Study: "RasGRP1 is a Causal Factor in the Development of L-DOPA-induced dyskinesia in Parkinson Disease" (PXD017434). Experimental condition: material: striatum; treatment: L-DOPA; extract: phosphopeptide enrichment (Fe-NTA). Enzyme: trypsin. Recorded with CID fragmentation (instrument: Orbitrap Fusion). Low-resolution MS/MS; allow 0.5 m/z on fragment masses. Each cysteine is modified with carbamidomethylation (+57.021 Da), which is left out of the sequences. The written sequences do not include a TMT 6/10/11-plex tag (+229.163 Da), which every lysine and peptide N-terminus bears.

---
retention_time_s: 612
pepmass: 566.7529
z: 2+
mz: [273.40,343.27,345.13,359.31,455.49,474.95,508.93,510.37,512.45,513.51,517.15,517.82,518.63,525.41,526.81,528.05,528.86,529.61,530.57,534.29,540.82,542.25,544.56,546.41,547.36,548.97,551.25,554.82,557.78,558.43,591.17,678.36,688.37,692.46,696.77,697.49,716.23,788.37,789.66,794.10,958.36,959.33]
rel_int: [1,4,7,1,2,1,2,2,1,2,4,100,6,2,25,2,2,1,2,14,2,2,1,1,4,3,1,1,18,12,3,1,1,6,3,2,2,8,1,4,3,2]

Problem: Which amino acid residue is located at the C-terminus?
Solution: Arginine [R].

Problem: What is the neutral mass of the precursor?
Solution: By the relation M = (m/z − 1.00728) × 2, M is 1131.491 Da.

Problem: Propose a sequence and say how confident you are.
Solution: DGAY[Phospho]QNR (confidence 90%)

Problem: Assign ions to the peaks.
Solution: 788.37 y6 | 345.13 b1 | 958.36 b6 | 557.78 parent-H2O^2 | 959.33 b6 13C

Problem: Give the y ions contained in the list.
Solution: y6.

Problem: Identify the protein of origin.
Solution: IQ motif and SEC7 domain-containing protein 2 (Iqsec2, Q5DU25), residues 120 to 126.

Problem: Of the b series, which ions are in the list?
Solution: b1 and b6.

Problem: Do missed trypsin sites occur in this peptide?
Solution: No, none.